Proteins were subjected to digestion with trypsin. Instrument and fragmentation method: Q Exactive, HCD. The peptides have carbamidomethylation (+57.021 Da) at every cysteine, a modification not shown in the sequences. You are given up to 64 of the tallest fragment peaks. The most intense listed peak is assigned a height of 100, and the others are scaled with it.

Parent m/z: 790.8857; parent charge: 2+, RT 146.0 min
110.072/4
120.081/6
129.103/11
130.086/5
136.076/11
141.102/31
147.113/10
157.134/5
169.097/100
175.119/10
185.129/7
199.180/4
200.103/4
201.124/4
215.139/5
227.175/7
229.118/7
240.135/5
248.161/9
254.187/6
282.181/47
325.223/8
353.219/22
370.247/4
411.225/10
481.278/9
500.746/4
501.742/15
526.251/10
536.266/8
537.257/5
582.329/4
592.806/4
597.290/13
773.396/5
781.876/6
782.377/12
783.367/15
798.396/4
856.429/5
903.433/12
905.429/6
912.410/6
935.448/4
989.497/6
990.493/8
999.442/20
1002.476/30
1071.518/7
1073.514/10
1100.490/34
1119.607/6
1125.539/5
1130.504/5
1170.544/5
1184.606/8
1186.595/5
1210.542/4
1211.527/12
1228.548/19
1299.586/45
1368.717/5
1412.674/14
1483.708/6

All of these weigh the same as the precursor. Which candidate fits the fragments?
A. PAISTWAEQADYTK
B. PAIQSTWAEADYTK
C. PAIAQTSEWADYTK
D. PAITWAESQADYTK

Which one? C, PAIAQTSEWADYTK.

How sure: firm
Assigned peaks: y1-18 129.103, y1-17 130.086, imm. Y 136.076, a2 141.102, y1 147.113, int. AI-28 157.134, b2 169.097, int. AI 185.129, int. AQ 200.103, y2 248.161, a3 254.187, b3 282.181, a4 325.223, b4 353.219, y3 411.225, b5 481.278, y4 526.251, b6 582.329, y5 597.290, precursor-18(2+) 781.876, precursor-17(2+) 782.377, y6 783.367, b8 798.396, y7 912.410, y8 999.442, y9 1100.490, b11 1170.544, y10-18 1210.542, y10-17 1211.527, y10 1228.548, y11 1299.586, y12 1412.674, y13 1483.708